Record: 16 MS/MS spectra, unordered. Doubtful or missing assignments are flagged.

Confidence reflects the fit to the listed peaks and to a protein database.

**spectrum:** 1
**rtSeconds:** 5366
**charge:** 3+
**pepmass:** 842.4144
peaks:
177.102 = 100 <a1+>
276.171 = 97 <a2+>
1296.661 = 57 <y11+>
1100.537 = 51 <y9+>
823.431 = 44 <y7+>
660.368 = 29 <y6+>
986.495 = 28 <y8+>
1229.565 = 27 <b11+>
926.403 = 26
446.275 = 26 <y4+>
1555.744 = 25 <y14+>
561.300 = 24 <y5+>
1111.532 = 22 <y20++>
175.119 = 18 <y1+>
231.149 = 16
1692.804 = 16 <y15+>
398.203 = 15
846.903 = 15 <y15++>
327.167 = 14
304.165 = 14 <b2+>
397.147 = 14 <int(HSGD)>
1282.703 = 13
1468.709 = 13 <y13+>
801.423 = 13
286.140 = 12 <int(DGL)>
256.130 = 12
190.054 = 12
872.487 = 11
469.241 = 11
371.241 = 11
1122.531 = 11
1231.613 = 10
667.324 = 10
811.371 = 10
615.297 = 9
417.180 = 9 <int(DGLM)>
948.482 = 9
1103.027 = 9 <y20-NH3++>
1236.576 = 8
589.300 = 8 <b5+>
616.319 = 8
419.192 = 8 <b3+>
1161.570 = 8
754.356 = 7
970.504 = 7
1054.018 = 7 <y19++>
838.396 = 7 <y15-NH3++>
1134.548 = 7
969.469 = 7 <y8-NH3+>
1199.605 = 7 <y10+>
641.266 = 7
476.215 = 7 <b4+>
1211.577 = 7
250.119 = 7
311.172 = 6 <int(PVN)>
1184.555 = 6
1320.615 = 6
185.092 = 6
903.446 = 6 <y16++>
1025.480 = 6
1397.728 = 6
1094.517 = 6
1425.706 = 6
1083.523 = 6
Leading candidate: (+57.02)-FVDGLMIHSGDPVNYYVDTAVR
Assignment confidence: tentative, 60%
Not ruled out: none found

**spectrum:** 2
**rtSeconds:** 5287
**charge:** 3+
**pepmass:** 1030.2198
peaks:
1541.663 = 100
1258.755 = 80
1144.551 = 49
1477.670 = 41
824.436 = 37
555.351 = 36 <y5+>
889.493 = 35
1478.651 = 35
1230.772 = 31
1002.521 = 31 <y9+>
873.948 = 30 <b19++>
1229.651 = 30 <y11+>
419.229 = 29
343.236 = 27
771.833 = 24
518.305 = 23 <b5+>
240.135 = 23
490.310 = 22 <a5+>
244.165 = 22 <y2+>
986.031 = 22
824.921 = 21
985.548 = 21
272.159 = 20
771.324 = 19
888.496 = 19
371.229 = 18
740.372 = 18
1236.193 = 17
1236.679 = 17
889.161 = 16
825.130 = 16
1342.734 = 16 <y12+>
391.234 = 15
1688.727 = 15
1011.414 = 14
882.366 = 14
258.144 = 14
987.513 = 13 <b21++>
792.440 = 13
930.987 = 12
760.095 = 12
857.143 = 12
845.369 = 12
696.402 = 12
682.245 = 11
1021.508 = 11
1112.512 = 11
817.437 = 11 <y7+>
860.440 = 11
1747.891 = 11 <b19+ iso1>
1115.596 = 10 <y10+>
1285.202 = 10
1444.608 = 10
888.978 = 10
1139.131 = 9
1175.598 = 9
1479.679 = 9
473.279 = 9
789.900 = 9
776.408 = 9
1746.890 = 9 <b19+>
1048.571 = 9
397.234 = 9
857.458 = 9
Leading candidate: APHLVGPHLGLETGN(-17.03)GGGVINLNAFDPTLPK
Assignment confidence: speculative, 30%
Not ruled out: none found

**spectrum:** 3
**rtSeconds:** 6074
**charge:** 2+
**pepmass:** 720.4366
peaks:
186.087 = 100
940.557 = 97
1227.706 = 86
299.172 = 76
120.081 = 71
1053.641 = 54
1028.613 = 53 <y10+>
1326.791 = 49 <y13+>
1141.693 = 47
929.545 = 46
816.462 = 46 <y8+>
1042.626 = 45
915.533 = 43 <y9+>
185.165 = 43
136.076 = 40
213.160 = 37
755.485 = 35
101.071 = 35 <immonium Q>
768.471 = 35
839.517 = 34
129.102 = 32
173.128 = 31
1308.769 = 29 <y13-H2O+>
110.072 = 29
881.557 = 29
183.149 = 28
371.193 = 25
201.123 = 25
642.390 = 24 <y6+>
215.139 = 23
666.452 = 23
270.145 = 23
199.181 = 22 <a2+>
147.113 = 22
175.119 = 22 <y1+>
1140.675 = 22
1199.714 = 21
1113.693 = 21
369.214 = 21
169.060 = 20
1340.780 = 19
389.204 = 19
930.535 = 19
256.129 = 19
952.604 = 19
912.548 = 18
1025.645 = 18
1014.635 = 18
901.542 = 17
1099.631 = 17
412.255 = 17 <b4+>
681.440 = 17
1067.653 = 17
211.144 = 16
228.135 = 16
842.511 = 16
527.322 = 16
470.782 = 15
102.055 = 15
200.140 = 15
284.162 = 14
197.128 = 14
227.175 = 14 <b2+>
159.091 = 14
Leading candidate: LIGQIVSSIT(-18.01)ASLR
Assignment confidence: tentative, 50%
Not ruled out: LIGQIVSSITAS(-18.01)LR [speculative, 30%]

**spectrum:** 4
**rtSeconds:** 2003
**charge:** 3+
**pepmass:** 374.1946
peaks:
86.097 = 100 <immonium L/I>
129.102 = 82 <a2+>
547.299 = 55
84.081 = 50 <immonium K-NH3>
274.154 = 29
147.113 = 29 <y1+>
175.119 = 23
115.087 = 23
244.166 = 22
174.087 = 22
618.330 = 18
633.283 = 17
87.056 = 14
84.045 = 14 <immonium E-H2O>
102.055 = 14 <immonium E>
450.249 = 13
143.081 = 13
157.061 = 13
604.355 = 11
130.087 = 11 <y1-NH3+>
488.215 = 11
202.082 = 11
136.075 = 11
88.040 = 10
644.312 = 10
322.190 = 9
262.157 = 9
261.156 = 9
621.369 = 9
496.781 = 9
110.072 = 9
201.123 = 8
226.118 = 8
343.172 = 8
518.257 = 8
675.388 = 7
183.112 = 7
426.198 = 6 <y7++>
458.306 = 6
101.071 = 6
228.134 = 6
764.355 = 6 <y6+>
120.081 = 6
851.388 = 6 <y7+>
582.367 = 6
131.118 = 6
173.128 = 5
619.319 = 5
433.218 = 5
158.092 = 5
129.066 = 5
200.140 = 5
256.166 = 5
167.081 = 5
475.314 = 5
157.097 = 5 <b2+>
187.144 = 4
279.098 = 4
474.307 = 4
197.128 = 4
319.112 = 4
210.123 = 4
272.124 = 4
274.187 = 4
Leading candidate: GVLSGEEC(+71.04)KK
Assignment confidence: speculative, 35%
Not ruled out: none found

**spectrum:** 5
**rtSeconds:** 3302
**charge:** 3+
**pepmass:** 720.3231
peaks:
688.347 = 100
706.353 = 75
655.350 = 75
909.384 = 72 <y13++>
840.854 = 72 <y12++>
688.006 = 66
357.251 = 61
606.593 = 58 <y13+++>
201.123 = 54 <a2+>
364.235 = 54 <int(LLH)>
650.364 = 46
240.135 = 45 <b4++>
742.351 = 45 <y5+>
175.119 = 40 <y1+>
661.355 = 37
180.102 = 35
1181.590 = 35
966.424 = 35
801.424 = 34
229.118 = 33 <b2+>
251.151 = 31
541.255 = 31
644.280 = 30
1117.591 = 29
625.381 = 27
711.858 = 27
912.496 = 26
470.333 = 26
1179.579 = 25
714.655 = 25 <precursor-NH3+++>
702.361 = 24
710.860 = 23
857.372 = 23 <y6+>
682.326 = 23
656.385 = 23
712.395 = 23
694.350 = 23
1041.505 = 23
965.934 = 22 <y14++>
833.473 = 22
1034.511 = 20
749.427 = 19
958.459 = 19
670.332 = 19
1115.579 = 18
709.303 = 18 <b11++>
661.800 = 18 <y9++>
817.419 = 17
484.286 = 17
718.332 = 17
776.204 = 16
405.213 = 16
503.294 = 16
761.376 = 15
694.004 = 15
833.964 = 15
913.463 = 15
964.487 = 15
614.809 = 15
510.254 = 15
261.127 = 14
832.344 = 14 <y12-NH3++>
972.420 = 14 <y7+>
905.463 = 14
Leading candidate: DLLHNEDRH(+57.02)DDYFQER
Assignment confidence: fair, 65%
Not ruled out: DLLHNEDRHD(+57.02)DYFQER [speculative, 5%]

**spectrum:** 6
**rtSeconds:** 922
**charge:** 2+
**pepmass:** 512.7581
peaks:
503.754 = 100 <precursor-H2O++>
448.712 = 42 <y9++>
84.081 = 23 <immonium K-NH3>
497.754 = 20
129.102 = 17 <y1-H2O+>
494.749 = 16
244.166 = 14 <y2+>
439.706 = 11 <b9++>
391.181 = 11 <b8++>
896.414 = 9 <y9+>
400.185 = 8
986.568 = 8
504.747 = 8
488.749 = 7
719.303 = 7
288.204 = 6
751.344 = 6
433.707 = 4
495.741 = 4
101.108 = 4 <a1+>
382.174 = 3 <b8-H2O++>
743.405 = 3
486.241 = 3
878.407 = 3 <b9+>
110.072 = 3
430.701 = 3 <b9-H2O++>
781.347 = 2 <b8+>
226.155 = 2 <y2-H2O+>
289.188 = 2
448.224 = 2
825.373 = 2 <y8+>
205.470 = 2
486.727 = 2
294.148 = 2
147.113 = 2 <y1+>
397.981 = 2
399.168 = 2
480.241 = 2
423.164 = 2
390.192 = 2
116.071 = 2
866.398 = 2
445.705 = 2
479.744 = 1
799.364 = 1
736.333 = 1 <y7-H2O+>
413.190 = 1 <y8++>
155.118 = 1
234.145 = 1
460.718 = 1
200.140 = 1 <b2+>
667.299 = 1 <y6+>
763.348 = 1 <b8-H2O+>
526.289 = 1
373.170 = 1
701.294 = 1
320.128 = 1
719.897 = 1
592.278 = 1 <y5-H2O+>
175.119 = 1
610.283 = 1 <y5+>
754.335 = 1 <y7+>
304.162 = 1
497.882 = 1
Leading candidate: KAASGEAKPK and a calcium ion in place of two protons (+37.947 Da), position not fixed by the fragments
Assignment confidence: good, 90%
Not ruled out: none found

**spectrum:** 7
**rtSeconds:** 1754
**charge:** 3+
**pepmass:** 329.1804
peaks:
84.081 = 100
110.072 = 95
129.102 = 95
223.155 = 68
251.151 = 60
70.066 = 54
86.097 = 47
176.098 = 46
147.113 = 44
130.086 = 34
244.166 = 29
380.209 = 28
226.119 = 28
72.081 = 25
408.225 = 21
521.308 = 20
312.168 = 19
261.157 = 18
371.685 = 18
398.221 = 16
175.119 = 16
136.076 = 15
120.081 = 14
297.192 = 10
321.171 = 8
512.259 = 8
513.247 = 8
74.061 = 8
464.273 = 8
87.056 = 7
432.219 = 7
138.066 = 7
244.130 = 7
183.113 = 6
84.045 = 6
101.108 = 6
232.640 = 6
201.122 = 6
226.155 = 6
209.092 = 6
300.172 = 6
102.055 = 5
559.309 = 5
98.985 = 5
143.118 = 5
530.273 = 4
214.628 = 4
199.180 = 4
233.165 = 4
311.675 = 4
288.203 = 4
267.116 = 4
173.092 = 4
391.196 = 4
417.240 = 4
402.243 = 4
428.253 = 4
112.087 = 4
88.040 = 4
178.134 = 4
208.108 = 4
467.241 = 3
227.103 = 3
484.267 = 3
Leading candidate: unassigned

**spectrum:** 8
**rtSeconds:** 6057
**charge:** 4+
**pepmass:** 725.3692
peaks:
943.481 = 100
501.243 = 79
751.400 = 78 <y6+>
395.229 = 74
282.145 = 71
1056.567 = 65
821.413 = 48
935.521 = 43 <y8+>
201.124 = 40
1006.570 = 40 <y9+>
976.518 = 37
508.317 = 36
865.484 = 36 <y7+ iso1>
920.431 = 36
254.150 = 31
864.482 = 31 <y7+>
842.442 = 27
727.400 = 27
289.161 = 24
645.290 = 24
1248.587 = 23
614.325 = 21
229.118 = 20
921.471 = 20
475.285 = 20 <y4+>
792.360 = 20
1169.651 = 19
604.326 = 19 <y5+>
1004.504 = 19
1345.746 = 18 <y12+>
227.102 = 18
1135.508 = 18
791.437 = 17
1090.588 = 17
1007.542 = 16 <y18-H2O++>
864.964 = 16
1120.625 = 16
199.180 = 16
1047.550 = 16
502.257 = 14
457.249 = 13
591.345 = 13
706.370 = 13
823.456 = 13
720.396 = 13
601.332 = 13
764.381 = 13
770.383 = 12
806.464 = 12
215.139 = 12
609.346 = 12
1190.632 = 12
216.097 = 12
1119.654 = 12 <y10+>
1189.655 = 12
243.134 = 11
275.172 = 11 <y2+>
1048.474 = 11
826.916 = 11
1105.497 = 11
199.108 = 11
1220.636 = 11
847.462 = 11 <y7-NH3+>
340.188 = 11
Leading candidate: SPIM(+15.99)ADFSSQIRSN(+0.98)PELAALFESIQK with an M+2 precursor
Assignment confidence: tentative, 50%
Not ruled out: SPIM(+15.99)ADFSSQIRSNPELAALFESIQK with an M+3 precursor [speculative, 15%]; SPLM(+15.99)SEFQSQISSNPELAAIFESIQK with an M+1 precursor [speculative, 15%]; SPIM(+15.99)ADFSSQ(+0.98)IRSNPELAALFESIQK with an M+2 precursor [speculative, 10%]

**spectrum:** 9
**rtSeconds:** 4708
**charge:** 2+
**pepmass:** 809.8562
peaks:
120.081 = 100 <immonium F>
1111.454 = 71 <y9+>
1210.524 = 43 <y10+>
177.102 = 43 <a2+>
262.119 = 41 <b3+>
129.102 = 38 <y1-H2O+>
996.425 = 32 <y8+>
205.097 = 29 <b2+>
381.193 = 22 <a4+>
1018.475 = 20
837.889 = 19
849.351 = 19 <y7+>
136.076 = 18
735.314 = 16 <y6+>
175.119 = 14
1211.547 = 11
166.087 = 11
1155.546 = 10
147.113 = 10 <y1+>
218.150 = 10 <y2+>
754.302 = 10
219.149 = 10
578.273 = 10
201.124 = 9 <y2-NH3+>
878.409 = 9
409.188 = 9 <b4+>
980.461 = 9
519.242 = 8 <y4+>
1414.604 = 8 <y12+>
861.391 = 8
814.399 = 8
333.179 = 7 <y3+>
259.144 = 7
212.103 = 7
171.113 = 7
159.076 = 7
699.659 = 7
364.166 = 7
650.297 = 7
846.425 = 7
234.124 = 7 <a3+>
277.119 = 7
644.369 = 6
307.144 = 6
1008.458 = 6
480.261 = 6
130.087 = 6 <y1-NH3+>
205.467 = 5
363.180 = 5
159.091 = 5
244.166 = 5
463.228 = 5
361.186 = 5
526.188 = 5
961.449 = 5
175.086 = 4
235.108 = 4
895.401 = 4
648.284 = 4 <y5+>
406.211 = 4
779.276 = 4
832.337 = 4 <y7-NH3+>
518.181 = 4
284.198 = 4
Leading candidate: GFGFVDFNSEE(+57.02)DAK
Assignment confidence: fair, 70%
Not ruled out: none found

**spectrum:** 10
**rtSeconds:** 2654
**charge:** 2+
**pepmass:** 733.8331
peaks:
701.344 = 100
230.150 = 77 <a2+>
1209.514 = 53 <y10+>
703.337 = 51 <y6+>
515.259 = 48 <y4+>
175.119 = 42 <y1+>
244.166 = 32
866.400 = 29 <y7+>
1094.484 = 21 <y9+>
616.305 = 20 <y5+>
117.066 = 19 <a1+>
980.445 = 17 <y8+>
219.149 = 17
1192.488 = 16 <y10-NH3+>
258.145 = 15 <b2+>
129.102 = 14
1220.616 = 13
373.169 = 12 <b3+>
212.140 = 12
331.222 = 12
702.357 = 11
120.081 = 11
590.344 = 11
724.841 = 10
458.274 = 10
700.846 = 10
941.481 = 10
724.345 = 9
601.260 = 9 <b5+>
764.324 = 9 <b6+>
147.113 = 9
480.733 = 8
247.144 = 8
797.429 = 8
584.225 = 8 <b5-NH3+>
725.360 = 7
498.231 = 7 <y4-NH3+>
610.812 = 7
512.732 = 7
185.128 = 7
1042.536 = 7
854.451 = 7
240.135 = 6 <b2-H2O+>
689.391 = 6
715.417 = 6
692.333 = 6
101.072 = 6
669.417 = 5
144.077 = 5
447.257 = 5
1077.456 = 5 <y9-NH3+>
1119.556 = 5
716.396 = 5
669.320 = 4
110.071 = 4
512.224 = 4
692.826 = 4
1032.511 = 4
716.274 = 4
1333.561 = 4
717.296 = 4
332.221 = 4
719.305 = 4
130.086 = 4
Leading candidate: (+57.02)-SLDNNYSTPNER
Assignment confidence: tentative, 60%
Not ruled out: none found

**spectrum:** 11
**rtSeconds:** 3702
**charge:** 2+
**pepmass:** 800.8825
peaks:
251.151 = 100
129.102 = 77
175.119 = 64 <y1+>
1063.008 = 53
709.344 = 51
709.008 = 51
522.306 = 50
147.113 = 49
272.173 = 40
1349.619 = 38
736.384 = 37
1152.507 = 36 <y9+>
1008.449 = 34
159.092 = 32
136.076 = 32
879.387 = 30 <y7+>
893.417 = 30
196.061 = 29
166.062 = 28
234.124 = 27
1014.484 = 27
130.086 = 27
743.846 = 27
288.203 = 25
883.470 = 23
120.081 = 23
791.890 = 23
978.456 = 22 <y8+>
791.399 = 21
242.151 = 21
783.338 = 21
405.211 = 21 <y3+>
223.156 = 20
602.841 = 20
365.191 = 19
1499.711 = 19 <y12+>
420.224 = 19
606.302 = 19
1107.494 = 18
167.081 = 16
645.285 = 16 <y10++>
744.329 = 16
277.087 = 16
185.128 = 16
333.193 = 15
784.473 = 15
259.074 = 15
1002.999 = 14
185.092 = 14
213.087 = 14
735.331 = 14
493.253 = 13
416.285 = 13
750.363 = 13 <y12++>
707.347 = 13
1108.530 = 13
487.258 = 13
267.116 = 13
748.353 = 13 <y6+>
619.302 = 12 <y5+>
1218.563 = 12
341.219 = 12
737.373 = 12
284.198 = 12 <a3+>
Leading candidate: TPLHC(+71.04)VMEVDTER
Assignment confidence: good, 90%
Not ruled out: none found
Modified residues: propionamide on C5
Error: +7.5 ppm
Explained intensity: 16%

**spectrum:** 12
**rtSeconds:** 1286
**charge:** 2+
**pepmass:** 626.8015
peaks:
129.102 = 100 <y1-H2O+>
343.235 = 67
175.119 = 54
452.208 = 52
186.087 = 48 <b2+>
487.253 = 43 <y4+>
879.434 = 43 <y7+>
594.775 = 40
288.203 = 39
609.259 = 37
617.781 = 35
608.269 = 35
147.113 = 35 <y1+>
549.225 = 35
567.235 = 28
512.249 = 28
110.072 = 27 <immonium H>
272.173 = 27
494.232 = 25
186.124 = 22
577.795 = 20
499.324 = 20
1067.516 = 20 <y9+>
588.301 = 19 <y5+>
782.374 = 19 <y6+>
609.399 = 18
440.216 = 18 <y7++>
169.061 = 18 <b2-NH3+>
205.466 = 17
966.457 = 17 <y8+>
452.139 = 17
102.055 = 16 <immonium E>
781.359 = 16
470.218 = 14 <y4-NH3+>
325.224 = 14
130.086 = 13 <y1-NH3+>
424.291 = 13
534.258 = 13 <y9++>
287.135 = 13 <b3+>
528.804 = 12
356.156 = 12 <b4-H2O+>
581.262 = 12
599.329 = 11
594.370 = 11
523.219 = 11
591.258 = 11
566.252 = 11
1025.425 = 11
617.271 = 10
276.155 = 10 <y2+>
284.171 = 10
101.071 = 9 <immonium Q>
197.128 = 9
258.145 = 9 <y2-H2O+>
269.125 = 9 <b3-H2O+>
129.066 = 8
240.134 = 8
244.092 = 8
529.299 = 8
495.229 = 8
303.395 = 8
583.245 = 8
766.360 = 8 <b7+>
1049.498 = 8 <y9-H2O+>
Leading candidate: GQTSPH(+57.02)TPNEK
Assignment confidence: fair, 75%
Not ruled out: none found

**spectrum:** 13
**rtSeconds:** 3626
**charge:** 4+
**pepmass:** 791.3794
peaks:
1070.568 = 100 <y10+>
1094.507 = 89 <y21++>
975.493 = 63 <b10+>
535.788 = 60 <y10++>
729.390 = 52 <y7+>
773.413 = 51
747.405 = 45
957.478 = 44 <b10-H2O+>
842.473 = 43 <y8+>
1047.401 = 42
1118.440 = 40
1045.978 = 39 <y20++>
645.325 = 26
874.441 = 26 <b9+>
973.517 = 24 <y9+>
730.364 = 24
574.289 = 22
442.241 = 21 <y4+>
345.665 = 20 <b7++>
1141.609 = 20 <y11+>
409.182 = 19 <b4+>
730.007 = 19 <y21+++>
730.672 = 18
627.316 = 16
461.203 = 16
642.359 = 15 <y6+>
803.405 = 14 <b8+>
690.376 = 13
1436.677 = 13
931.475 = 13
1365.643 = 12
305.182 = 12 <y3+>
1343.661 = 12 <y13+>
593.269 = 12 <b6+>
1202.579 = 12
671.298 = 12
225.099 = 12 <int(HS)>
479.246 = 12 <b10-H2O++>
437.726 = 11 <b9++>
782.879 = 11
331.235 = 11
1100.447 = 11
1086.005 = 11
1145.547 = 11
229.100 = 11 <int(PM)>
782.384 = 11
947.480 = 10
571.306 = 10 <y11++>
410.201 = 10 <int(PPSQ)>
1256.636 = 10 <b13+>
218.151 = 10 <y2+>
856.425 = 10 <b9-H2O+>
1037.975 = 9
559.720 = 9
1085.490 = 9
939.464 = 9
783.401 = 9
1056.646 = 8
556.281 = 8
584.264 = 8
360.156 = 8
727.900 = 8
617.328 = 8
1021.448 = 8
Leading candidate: SPHSPSPIATPPSQSSSC(+71.04)SDAPMLSTVHSAK
Assignment confidence: fair, 65%
Not ruled out: none found

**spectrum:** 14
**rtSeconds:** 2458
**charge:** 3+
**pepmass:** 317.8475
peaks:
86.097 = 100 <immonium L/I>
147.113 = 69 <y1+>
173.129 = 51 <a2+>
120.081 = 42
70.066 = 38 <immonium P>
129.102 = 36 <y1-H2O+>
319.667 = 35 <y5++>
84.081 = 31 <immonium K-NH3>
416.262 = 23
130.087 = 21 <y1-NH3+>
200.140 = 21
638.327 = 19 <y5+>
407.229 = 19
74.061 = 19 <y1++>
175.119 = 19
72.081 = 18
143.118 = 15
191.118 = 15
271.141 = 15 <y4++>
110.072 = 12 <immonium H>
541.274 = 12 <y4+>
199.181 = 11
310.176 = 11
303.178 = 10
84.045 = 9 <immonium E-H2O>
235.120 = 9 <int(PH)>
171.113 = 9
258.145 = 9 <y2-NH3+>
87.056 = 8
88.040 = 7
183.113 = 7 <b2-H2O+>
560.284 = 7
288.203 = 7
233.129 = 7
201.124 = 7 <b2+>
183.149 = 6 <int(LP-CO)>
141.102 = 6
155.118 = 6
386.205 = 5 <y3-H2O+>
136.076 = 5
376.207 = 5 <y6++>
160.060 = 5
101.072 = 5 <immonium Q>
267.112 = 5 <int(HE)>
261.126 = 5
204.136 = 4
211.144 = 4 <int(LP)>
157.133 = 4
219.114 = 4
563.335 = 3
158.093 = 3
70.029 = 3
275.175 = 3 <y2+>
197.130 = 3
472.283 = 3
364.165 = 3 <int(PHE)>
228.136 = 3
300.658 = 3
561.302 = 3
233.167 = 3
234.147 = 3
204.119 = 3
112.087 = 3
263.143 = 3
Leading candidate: SLLPHEQK
Assignment confidence: firm, 98%
Not ruled out: none found
Modified residues: none
Error: +2.2 ppm
Explained intensity: 62%

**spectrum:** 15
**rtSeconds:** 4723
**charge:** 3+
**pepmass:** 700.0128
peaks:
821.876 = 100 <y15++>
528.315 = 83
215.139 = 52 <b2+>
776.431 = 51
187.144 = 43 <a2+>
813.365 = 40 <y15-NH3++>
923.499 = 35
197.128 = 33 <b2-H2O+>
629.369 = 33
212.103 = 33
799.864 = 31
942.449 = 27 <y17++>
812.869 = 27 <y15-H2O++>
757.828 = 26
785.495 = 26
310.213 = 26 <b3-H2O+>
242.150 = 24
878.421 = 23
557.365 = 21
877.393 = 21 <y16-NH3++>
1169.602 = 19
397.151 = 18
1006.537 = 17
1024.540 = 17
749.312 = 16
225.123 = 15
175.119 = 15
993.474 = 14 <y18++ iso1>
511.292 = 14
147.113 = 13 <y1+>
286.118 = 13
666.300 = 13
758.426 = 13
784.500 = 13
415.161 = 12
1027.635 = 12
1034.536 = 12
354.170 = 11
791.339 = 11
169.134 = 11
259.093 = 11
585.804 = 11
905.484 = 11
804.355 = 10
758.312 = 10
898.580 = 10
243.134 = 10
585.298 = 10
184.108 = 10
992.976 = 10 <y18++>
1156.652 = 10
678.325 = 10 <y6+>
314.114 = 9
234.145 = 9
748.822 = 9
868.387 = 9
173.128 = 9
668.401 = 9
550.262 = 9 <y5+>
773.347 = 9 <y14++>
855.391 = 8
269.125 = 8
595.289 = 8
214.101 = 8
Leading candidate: LTLQPVDNSTISLQMGTNK plus a calcium ion in place of two protons (+37.947 Da), site not determined
Assignment confidence: tentative, 40%
Not ruled out: none found

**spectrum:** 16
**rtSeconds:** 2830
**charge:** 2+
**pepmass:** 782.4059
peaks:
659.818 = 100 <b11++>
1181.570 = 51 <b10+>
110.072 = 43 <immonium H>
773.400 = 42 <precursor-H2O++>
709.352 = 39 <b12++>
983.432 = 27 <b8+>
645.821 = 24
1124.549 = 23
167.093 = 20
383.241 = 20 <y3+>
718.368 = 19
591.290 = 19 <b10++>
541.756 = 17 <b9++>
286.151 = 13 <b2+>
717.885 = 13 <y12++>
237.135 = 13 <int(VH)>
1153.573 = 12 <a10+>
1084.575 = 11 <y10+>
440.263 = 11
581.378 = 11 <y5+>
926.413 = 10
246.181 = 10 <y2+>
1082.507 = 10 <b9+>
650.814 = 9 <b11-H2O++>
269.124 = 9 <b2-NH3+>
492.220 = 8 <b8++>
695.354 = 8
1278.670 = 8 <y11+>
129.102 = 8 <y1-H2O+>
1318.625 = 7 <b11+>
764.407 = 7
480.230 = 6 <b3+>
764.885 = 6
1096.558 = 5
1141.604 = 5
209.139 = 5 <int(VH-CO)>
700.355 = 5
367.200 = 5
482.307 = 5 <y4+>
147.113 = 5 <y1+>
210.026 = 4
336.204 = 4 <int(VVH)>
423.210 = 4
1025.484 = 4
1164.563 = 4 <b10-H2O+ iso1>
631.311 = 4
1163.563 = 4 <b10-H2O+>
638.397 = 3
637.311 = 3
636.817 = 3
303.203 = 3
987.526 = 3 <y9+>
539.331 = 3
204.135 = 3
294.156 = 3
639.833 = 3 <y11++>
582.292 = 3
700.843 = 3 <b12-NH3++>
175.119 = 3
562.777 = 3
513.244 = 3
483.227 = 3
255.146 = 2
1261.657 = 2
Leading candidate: ERH(+57.02)PGSFDVVHVK
Assignment confidence: fair, 70%
Not ruled out: none found

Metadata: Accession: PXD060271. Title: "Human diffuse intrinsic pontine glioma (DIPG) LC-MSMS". Taxon: Homo sapiens. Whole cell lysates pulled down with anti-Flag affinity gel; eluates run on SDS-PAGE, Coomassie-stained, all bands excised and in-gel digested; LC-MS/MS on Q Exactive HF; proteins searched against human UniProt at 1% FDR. The sample was digested using trypsin. MS instrument: Q Exactive HF | fragmentation: HCD.